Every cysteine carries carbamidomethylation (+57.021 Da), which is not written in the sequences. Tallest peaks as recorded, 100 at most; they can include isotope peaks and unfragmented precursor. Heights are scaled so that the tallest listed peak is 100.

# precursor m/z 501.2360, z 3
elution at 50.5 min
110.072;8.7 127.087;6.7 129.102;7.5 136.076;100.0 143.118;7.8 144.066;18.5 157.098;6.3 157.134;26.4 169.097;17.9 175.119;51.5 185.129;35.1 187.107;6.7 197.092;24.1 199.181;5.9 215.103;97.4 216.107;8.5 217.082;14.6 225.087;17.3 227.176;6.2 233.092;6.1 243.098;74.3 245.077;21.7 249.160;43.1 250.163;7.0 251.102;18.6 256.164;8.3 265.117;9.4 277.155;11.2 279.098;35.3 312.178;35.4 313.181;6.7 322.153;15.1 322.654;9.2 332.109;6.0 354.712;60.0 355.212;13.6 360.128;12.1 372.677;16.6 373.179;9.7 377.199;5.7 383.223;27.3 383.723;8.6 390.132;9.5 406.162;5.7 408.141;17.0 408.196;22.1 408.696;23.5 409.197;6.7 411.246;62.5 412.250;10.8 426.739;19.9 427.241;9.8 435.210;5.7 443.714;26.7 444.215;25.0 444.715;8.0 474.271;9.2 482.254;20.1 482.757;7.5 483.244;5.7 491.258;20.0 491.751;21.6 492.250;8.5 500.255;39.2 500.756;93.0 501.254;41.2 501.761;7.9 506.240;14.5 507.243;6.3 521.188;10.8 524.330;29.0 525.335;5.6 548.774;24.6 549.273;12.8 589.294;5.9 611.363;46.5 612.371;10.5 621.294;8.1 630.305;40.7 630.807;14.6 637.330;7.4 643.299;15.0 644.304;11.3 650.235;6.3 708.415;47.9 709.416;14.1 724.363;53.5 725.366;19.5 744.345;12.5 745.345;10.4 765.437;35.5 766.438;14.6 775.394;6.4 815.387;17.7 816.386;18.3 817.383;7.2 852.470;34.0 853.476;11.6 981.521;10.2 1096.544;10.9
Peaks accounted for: 136.076: immonium Y; 411.246: y3; 354.712: y6²⁺; 175.119: y1; 708.415: y6; 611.363: y5; 765.437: y7; 312.178: y2; 524.330: y4; 383.223: y7²⁺; 408.141: internal EYD; 766.438: y7 isotope; 709.416: y6 isotope; 355.212: y6²⁺ isotope; 412.250: y3 isotope; 612.371: y5 isotope; 390.132: internal EYD-H2O; 110.072: immonium H; 383.723: y7²⁺ isotope; 313.181: y2 isotope; 525.335: y4 isotope
Best hit: EEYDEAGPSIVHR
Confidence: high, 99%
Chemical formula: C64H96N18O24
Calculated monoisotopic mass: 1500.6845 Da
Share of listed intensity explained: 30%
Bond coverage: 7 of 12
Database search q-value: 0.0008
Neutral mass: 1500.686 Da

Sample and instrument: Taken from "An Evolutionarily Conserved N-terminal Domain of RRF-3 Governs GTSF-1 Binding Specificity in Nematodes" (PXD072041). Organisms in this study: Caenorhabditis briggsae and Pristionchus pacificus. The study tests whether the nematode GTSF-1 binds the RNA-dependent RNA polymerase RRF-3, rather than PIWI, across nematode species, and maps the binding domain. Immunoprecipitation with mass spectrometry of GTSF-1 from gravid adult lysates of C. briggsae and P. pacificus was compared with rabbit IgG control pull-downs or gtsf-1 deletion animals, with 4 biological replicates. Sample conditions: material: whole animals (gravid adults); genotype: wild type; treatment: IgG control (rabbit IgG); time: adult; extract: immunoprecipitation. Proteins were cut into peptides with trypsin. Spectra were recorded on Q Exactive Plus using HCD fragmentation.